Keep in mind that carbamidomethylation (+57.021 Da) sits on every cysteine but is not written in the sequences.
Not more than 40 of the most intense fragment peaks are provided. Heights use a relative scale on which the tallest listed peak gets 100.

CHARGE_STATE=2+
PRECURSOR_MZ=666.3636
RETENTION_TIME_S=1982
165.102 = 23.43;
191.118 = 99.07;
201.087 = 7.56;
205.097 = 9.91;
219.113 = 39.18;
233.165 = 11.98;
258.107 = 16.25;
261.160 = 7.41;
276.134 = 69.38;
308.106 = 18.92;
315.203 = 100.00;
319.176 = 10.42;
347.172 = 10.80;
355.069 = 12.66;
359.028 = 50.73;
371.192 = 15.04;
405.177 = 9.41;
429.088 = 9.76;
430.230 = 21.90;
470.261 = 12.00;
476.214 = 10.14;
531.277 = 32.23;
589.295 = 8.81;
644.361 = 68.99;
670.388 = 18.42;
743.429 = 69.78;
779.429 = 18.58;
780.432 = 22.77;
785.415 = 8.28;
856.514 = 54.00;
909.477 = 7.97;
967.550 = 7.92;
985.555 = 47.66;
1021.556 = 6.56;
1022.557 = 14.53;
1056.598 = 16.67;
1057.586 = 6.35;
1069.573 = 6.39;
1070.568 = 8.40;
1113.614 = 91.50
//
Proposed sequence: AFGAELVLTDPAK, almost certain
Modified residues: none; Molecular formula: C61H98N14O19; Precursor mass error: -0.5 ppm; Explained intensity: 75%; Cleavages seen: 9 of 12; Neutral mass: 1330.713 Da
Explained peaks:
315.203,y3+
430.230,y4+
531.277,y5+
644.361,y6+
743.429,y7+
856.514,y8+
985.555,y9+
1056.598,y10+
1113.614,y11+
219.113,b2+
276.134,b3+
347.172,b4+
476.214,b5+
589.295,b6+
967.550,y9-H2O+
191.118,a2+
319.176,a4+
201.087,internal AE
205.097,internal FG
258.107,internal GAE
371.192,internal GAEL
405.177,internal FGAE

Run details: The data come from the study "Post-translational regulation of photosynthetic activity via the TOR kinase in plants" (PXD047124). Sample species: Nicotiana benthamiana. Sample conditions: material: leaf; treatment: biotin labelling; time: 2 h; extract: streptavidin enrichment of biotinylated proteins. Cleaved with trypsin. Mass spectrometer: Q Exactive. Fragmentation method: HCD.